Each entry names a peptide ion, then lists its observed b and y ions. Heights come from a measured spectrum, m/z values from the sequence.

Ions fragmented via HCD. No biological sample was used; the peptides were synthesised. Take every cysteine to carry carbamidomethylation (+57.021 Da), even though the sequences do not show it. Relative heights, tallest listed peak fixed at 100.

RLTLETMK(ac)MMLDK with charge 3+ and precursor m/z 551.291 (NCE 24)
- 147.113, 15 y1+
- 262.140, 20 y2+
- 371.240, 12 b3+
- 375.224, 16 y3+
- 404.209, 14 y6++
- 469.729, 15 y7++
- 484.324, 33 b4+
- 506.264, 40 y4+
- 508.284, 19 b8++
- 613.367, 57 b5+
- 637.305, 93 y5+
- 714.414, 92 b6+
- 807.410, 100 y6+
- 845.455, 35 b7+
- 938.451, 37 y7+
- 1015.560, 13 b8+
- 1039.498, 16 y8+

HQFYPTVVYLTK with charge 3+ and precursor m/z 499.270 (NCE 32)
- 147.113, 22 y1+
- 248.160, 41 y2+
- 266.125, 44 b2+
- 288.632, 3 b4++
- 312.192, 2 y5++
- 337.158, 3 b5++
- 361.245, 28 y3+
- 387.682, 3 b6++
- 413.193, 69 b3+
- 460.776, 12 y8++
- 524.308, 58 y4+
- 576.257, 100 b4+
- 623.376, 63 y5+
- 722.445, 33 y6+
- 774.357, 11 b6+
- 823.492, 17 y7+
- 873.425, 7 b7+
- 920.545, 10 y8+
- 972.494, 2 b8+

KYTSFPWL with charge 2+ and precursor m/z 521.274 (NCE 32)
- 132.102, 49 y1+
- 292.166, 7 b2+
- 318.181, 18 y2+
- 362.687, 3 b6++
- 393.213, 8 b3+
- 415.234, 32 y3+
- 480.245, 6 b4+
- 627.314, 100 b5+
- 724.366, 30 b6+
- 910.446, 23 b7+

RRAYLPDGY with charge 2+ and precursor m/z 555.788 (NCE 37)
- 182.081, 15 y1+
- 239.103, 9 y2+
- 274.159, 9 b4++
- 313.210, 2 b2+
- 330.701, 10 b5++
- 354.130, 3 y3+
- 379.227, 9 b6++
- 384.247, 2 b3+
- 436.741, 100 b7++
- 451.182, 19 y4+
- 465.251, 7 b8++
- 564.266, 2 y5+
- 660.394, 6 b5+

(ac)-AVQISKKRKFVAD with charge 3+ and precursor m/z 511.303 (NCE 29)
- 134.045, 19 y1+
- 205.082, 20 y2+
- 213.123, 28 b2+
- 304.150, 1 y3+
- 341.182, 11 b3+
- 432.259, 2 y7++
- 454.266, 2 b4+
- 496.306, 7 y8++
- 539.822, 47 y9++
- 541.346, 3 b9++
- 579.314, 2 y5+
- 596.364, 99 y10++
- 614.880, 3 b10++
- 660.393, 100 y11++
- 664.414, 20 b11++
- 699.933, 13 b12++
- 709.928, 45 y12++
- 735.415, 2 y6+
- 863.510, 3 y7+
- 991.605, 1 y8+
- 1078.637, 4 y9+

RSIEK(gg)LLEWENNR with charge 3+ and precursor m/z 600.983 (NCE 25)
- 175.119, 3 y1+
- 289.162, 3 y2+
- 357.224, 6 b3+
- 359.667, 11 y5++
- 364.706, 12 b5++
- 403.205, 21 y3+
- 421.248, 37 b6++
- 424.188, 3 y6++
- 477.790, 39 b7++
- 480.730, 8 y7++
- 486.267, 28 b4+
- 532.247, 41 y4+
- 542.311, 31 b8++
- 635.351, 12 b9++
- 658.341, 4 y9++
- 699.872, 7 b10++
- 718.327, 93 y5+
- 728.405, 18 b5+
- 841.489, 32 b6+
- 847.369, 100 y6+
- 954.573, 12 b7+
- 960.453, 42 y7+
- 1073.537, 7 y8+
- 1083.616, 9 b8+

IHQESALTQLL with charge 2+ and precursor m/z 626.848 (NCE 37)
- 132.102, 19 y1+
- 245.186, 27 y2+
- 251.150, 36 b2+
- 333.664, 4 b6++
- 379.209, 25 b3+
- 440.730, 9 b8++
- 508.251, 22 b4+
- 595.283, 20 b5+
- 666.321, 100 b6+
- 779.405, 57 b7+
- 880.452, 13 b8+
- 1008.511, 18 b9+

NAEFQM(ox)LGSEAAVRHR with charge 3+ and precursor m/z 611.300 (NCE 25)
- 175.119, 5 y1+
- 186.087, 57 b2+
- 315.130, 37 b3+
- 355.214, 3 y6++
- 419.736, 1 y7++
- 462.198, 5 b4+
- 463.252, 4 y8++
- 491.762, 40 y9++
- 548.305, 29 y10++
- 621.822, 45 y11++
- 685.852, 56 y12++
- 737.292, 1 b6+
- 759.386, 100 y13++
- 823.907, 80 y14++
- 859.426, 5 y15++

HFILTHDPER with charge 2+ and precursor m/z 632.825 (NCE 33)
- 175.119, 15 y1+
- 285.135, 70 b2+
- 327.154, 2 y5++
- 377.678, 1 y6++
- 398.219, 20 b3+
- 401.214, 100 y3+
- 434.220, 3 y7++
- 490.762, 3 y8++
- 511.303, 8 b4+
- 516.241, 6 y4+
- 564.296, 10 y9++
- 612.350, 4 b5+
- 653.300, 11 y5+
- 754.348, 20 y6+
- 864.436, 18 b7+
- 867.432, 31 y7+
- 980.516, 53 y8+
- 1090.532, 1 b9+
- 1127.584, 19 y9+

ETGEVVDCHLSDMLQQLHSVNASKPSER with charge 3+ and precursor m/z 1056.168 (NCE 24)
- 175.119, 25 y1+
- 417.162, 29 b4+
- 488.246, 63 y4+
- 516.230, 24 b5+
- 606.310, 43 y11++
- 615.298, 18 b6+
- 703.373, 12 y6+
- 730.325, 20 b7+
- 774.410, 20 y7+
- 790.911, 16 y14++
- 888.453, 27 y8+
- 912.973, 59 y16++
- 970.486, 100 y17++
- 987.522, 20 y9+
- 1014.002, 75 y18++
- 1027.415, 20 b9+
- 1046.975, 20 b18++
- 1070.544, 14 y19++
- 1074.554, 47 y10+
- 1139.074, 31 y20++
- 1211.613, 37 y11+
- 1219.089, 35 y21++
- 1276.603, 61 y22++
- 1326.137, 49 y23++
- 1340.129, 18 b24++
- 1375.671, 25 y24++

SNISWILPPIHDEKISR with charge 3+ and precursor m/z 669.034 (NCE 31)
- 175.119, 2 y1+
- 202.082, 27 b2+
- 315.166, 5 b3+
- 402.198, 3 b4+
- 442.733, 2 y7++
- 499.275, 1 y8++
- 547.801, 10 y9++
- 588.278, 1 b5+
- 596.328, 100 y10++
- 632.373, 2 y5+
- 652.870, 15 y11++
- 701.362, 1 b6+
- 709.412, 4 y12++
- 747.400, 2 y6+
- 802.451, 5 y13++
- 845.967, 5 y14++
- 884.458, 5 y7+
- 997.543, 2 y8+
- 1094.595, 10 y9+
- 1191.648, 20 y10+
- 1304.732, 2 y11+